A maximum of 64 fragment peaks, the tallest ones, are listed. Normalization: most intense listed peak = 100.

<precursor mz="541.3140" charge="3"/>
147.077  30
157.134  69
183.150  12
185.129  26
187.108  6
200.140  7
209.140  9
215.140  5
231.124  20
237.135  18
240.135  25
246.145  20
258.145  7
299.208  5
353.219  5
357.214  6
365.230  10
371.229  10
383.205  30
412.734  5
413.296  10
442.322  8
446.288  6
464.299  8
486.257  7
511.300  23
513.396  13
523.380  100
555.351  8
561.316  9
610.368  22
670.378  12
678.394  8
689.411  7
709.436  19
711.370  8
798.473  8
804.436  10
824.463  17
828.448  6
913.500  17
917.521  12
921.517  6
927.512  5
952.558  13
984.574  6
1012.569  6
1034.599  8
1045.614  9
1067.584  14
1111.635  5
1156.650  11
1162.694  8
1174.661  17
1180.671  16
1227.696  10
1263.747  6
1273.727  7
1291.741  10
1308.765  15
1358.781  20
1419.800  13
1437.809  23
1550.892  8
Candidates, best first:
#1 ALEKLDKDVVKHVQ - 99%
Chemical formula: C72H124N20O22; Explained intensity: 62%; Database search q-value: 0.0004; From protein: U3 small nucleolar RNA-associated protein 15 homolog (CELE_Y23H5B.5, Q9N477); Residues: 469-482; Species: Caenorhabditis elegans; Cleavage: one end was not made by the enzyme
Assigned peaks: 147.077 = y1+; 157.134 = a2+; 185.129 = b2+; 209.140 = HV-CO internal; 237.135 = HV internal; 240.135 = EK-H2O internal; 246.145 = y2+; 258.145 = EK internal; 353.219 = LEK-H2O internal; 357.214 = KLD internal; 365.230 = VKH internal; 371.229 = LEK internal; 383.205 = y3+; 412.734 = y7++; 464.299 = VVKH internal; 486.257 = EKLD internal; 511.300 = y4+; 555.351 = b5+; 610.368 = y5+; 670.378 = b6+; 709.436 = y6+; 798.473 = b7+; 824.463 = y7+; 913.500 = b8+; 952.558 = y8+; 984.574 = a9+; 1012.569 = b9+; 1067.584 = y9+; 1111.635 = b10+; 1180.671 = y10+; 1291.741 = y11-NH3+; 1308.765 = y11+; 1358.781 = b12-H2O+; 1419.800 = y12-H2O+; 1437.809 = y12+; 1550.892 = y13+

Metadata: Source organism: Caenorhabditis elegans. Cleaved with chymotrypsin.